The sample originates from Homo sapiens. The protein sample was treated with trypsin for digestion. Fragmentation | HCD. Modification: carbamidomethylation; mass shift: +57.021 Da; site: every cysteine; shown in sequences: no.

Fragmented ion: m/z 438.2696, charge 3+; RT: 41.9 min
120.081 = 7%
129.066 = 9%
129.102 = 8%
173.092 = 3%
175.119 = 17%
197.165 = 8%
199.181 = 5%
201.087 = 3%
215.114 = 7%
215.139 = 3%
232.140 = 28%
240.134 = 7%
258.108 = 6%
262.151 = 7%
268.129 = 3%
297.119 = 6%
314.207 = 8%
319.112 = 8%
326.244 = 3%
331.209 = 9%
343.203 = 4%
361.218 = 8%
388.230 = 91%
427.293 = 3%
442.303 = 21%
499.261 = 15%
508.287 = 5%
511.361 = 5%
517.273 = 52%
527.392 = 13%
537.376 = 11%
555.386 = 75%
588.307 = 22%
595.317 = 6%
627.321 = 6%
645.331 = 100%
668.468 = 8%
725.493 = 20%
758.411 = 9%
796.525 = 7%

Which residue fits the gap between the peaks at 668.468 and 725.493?
The distance between the peaks is 57.025, which fits the residue mass of glycine (G), 57.021.

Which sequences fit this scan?
KTLVLIGAQ[+0.9840]GVGR - near certain

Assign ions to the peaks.
645.331	y7
388.230	y4
555.386	b5
517.273	y5
232.140	y2
588.307	y6
442.303	b4
725.493	b7
175.119	y1
527.392	a5
537.376	b5-H2O
129.066	GA internal
758.411	y8
331.209	y3
668.468	b6
314.207	TLV internal
215.114	y2-NH3
796.525	b8
258.108	GAQ[+0.9840] internal
326.244	LVL internal
173.092	AQ[+0.9840]-CO internal
427.293	TLVL internal
215.139	TL internal
201.087	AQ[+0.9840] internal

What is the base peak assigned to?
The peak at m/z 645.331 belongs to y7, i.e. the last 7 residues (GAQGVGR), charge 1+.

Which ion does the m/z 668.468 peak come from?
At m/z 668.468: b6, corresponding to the first 6 residues (KTLVLI), charge 1+.